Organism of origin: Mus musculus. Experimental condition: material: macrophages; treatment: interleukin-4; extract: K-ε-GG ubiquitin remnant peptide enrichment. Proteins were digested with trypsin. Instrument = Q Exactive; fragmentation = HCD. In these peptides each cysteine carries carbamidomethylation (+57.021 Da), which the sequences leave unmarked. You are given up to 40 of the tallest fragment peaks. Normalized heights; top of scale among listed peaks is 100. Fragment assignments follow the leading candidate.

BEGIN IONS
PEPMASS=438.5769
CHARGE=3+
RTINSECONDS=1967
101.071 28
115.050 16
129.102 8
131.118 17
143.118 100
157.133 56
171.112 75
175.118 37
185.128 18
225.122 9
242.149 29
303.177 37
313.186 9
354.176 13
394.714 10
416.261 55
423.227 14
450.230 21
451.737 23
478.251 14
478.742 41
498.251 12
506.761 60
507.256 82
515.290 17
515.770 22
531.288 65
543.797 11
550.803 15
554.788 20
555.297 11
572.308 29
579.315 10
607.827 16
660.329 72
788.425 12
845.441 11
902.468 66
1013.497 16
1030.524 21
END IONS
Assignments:
175.118 y1 +R
303.177 y2 +Q
416.261 y3 +L
531.288 y4 +D
660.329 y5 +E
902.468 y6 +K(gg)
451.737 y6^2
1030.524 y7 +Q
515.770 y7^2
572.308 y8^2 +I
607.827 y9^2 +A
171.112 b2 +VA
1013.497 y7-NH3
506.761 y7-H2O^2
507.256 y7-NH3^2
143.118 a2
157.133 internal AI-CO
185.128 internal AI
242.149 internal IQ
313.186 internal AIQ
101.071 imm Q
Peptide call: VAIQK(gg)EDLQR [near certain, 99%]
Modifications: a diglycine remnant of ubiquitin on K5
Calculated monoisotopic mass: 1312.7099 Da
Precursor mass error: -0.8 ppm
Bond coverage: 9 of 9
From protein: Ras GTPase-activating protein 3 (Rasa3, Q60790)
Location: 95-104
Species: Mus musculus
Observed mass: 1312.709 Da
Order taken from the database: none